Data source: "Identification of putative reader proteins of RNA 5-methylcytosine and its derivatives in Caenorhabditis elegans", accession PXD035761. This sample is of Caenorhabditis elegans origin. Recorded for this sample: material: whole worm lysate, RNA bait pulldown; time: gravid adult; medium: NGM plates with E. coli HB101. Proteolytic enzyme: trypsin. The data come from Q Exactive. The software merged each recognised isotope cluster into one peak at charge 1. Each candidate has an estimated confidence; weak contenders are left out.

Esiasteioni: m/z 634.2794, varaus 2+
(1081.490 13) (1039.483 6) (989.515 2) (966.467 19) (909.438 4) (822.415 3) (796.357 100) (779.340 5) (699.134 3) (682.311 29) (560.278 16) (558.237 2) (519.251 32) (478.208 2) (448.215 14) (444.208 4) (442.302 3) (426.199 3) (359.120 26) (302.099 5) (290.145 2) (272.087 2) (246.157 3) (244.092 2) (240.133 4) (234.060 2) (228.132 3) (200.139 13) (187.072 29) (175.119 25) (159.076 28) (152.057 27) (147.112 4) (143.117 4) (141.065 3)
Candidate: EDGGRC[Carbamidomethyl]KTC[Carbamidomethyl]GK
How sure: 65%
Competing matches: EGDGRC[Carbamidomethyl]KTC[Carbamidomethyl]GK (prob. 25%)
These differ by one swap of neighbours.
Matched peaks, taking the likeliest candidate:
y1: 147.11
b3: 302.10
b4: 359.12
y7: 909.44
y8: 966.47